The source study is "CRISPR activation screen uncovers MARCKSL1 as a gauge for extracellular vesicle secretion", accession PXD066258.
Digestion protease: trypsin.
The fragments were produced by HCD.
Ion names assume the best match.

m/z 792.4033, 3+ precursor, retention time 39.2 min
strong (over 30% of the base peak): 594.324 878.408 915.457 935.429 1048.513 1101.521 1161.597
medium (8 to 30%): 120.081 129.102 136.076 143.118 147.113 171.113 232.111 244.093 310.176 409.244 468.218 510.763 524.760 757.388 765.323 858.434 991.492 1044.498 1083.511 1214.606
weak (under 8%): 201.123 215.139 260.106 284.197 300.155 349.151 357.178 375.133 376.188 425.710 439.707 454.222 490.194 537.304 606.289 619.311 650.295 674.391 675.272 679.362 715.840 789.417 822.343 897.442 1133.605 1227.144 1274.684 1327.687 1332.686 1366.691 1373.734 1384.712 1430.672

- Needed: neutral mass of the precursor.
  Evaluating 3 × (m/z − 1.00728) gives 2374.188 Da.

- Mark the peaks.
  120.081 = immonium F, 129.102 = y1-H2O, 136.076 = immonium Y, 143.118 = int(IG-CO), 147.113 = y1, 171.113 = int(IG), 232.111 = a2, 244.093 = int(GEG), 260.106 = b2, 284.197 = int(IIG), 300.155 = int(IGE), 310.176 = y2, 349.151 = int(YGQ), 357.178 = int(IGEG), 375.133 = b3, 376.188 = int(FDI), 409.244 = y3, 439.707 = b7²⁺, 524.760 = b9²⁺, 537.304 = y4, 594.324 = y5, 650.295 = b5, 757.388 = y6, 765.323 = b6, 858.434 = y7, 878.408 = b7, 897.442 = y8-H2O, 915.457 = y8, 991.492 = b8, 1044.498 = y9, 1048.513 = b9, 1083.511 = y10-H2O, 1101.521 = y10, 1133.605 = a10, 1161.597 = b10, 1214.606 = y11, 1274.684 = b11, 1327.687 = y12, 1366.691 = y13-H2O, 1384.712 = y13

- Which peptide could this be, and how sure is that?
  C(cam)VDKFDIIGIIGEGTYGQVYK
How sure: very high, 99%

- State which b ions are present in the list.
  b2, b3, b5, b6, b7, b8, b9, b10 and b11.

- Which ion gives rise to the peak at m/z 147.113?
  m/z 147.113 represents y1, namely the last residue (K), charge 1+.